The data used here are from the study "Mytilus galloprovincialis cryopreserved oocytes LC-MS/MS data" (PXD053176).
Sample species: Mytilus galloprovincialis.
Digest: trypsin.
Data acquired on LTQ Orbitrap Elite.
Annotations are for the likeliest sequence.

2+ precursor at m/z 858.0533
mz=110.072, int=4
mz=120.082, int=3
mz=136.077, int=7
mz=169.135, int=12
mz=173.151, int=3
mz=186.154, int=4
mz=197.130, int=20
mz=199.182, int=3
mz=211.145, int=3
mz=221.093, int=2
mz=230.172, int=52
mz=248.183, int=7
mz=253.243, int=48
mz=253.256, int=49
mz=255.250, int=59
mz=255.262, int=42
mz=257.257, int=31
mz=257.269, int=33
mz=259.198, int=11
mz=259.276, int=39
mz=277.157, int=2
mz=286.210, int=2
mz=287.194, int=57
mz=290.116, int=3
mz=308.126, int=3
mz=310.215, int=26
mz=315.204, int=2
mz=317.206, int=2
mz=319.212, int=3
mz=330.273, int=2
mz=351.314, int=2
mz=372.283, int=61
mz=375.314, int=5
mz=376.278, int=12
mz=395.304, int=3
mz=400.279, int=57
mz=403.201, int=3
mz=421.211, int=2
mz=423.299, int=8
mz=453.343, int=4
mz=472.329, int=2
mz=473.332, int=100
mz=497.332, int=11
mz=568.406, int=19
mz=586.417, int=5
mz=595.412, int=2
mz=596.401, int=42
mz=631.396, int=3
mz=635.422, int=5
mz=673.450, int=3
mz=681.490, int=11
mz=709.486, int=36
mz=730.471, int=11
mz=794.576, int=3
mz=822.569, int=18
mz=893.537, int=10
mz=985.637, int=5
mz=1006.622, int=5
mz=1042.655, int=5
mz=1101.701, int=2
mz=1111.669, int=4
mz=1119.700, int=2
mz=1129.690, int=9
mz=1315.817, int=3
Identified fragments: 376.278: y(1), 473.332: y(2), 586.417: y(3), 673.450: y(4), 730.471: y(5), 893.537: y(6), 1006.622: y(7), 1119.700: y(8), 1315.817: y(10), 287.194: b(1), 400.279: b(2), 497.332: b(3), 596.401: b(4), 709.486: b(5), 822.569: b(6), 985.637: b(7), 1042.655: b(8), 1129.690: b(9), 568.406: y(3)-H2O, 1101.701: y(8)-H2O, 1111.669: b(9)-H2O, 259.198: a(1), 372.283: a(2), 681.490: a(5), 794.576: a(6), 169.135: int(PV-CO), 197.130: int(PV), 211.145: int(LP), 221.093: int(YG), 277.157: int(LY), 290.116: int(YGS-H2O), 308.126: int(YGS), 310.215: int(LPV), 421.211: int(LYGS), 423.299: int(LPVL), 136.077: immonium Y, 230.172: intact tag
Best candidate: [TMT6plex]-GLPVLLYGSIPK[TMT6plex]
Assignment confidence: almost certain
Modifications: a TMT 6/10/11-plex tag on the N-terminus and a TMT 6/10/11-plex tag on K12
Molecular formula: C77[13C]8H141N15[15N]2O19
Precursor error: +7.1 ppm
Matched intensity: 64%
Backbone bonds with an ion: 11 of 11
From protein: Citrate transport protein (MGAL_10B017470, A0A8B6GQ82)
Residues: 96-107